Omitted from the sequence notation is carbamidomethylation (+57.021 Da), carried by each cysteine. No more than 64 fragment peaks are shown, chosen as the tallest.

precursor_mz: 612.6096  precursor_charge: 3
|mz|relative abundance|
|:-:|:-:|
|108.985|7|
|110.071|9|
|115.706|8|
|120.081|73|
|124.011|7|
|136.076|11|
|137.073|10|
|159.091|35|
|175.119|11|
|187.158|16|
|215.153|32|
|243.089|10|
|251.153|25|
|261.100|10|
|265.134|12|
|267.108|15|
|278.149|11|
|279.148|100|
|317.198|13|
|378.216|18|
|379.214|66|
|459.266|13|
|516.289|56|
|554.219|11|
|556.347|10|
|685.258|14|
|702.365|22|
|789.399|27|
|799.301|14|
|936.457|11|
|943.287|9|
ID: HETADMNTFSWGVANR
Conf.: 0.99
Molecular formula: C78H114N24O26S | Share of listed intensity explained: 45% | Residues whose order the peaks leave open: H1-E2, T3-D5, V13-N15
Peak assignments: 110.07 [immonium H], 120.08 [immonium F], 159.09 [immonium W], 175.12 [y1+], 267.11 [b2+], 459.27 [y4+], 516.29 [y5+], 554.22 [b5+], 685.26 [b6+], 702.37 [y6+], 789.40 [y7+], 799.30 [b7+], 936.46 [y8+]

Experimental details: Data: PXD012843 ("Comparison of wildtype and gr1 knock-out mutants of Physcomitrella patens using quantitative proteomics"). The material is from Physcomitrium patens. Conditions of this sample: material: protonema; treatment: low light; mixed genotypes: wild type background (plastid roGFP2 sensor line) and gr1 knockout. The protease here was trypsin. The instrument was Q Exactive, and the fragmentation method was HCD.